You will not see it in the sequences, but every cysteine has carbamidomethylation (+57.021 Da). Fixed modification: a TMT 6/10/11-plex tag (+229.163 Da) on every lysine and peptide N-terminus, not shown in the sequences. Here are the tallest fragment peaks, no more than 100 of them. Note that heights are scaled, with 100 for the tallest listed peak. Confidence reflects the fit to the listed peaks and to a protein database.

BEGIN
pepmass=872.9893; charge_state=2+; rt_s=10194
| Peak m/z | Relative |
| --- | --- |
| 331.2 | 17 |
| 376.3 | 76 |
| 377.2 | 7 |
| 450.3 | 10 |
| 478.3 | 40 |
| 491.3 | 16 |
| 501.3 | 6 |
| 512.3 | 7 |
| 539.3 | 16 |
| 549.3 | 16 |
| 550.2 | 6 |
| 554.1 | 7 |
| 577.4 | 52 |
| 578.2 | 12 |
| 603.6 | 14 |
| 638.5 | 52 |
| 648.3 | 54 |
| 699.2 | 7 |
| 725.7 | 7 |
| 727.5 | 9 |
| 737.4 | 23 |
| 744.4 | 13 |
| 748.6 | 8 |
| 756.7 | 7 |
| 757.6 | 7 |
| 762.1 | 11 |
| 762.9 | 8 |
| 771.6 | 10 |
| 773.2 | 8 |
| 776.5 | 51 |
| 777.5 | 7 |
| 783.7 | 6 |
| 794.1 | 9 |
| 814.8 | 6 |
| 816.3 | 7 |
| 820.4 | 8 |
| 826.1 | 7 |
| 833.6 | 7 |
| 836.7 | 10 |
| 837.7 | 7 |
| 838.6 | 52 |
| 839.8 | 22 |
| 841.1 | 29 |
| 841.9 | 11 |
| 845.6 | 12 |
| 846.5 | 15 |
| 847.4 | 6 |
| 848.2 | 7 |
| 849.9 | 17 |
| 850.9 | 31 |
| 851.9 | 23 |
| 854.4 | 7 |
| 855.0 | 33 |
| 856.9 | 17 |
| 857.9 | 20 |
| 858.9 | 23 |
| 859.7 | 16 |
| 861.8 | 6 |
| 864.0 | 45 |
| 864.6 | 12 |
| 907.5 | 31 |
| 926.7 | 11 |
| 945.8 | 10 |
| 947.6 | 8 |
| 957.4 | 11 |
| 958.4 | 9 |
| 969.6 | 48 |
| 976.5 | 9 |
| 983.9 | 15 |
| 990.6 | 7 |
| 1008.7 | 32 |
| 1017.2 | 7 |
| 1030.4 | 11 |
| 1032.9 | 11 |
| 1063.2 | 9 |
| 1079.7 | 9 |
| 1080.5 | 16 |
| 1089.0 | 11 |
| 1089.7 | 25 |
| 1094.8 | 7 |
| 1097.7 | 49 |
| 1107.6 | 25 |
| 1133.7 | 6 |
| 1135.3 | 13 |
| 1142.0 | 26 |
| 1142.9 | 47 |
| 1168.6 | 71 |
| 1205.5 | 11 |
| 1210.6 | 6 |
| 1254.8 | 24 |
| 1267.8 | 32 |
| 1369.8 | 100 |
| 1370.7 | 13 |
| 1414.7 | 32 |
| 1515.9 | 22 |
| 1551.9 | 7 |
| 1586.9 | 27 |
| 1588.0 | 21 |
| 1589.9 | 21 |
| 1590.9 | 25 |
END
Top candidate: TFVAQMTVFDK
How sure: 99%
Close rivals: -
Monoisotopic mass: 1743.9635 Da
Mass error: +0.3 ppm
Bonds covered: 10 of 10
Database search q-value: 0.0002
Protein match: Polycomb protein SUZ12 (SUZ12, Q15022)
Protein positions: 294-304
Precursor neutral mass: 1743.964 Da
Residues the ladder does not order: none
Annotation:
- b1, 331.2
- y1, 376.3
- y1 isotope, 377.2
- a2, 450.3
- b2, 478.3
- y2, 491.3
- a3 or y7(2+), 549.3
- b3, 577.4
- b3 isotope, 578.2
- y3, 638.5
- b4, 648.3
- y4, 737.4
- a5, 748.6
- b5, 776.5
- b5 isotope, 777.5
- y5, 838.6
- prec-H2O(2+), 864.0
- b6, 907.5
- y6, 969.6
- b7-H2O, 990.6
- b7, 1008.7
- a8 or y7-H2O, 1079.7
- b8-H2O, 1089.7
- y7, 1097.7
- b8, 1107.6
- y8, 1168.6
- b9, 1254.8
- y9, 1267.8
- b10, 1369.8
- b10 isotope, 1370.7
- y10, 1414.7

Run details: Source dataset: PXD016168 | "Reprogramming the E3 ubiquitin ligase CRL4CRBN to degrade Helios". Organism(s): Homo sapiens. Sample conditions: run type: fraction series; strain: Jurkat; material: cells; health: T-cell acute lymphoblastic leukemia cell line; time: 4 hours; tmt channels: vehicle (DMSO) x3, ALV1 1 µM, ALV2 1 µM; fraction: 15. The proteins had been digested by trypsin. Instrument and fragmentation method: Orbitrap Fusion Lumos, CID. Fragment tolerance: 0.5 m/z.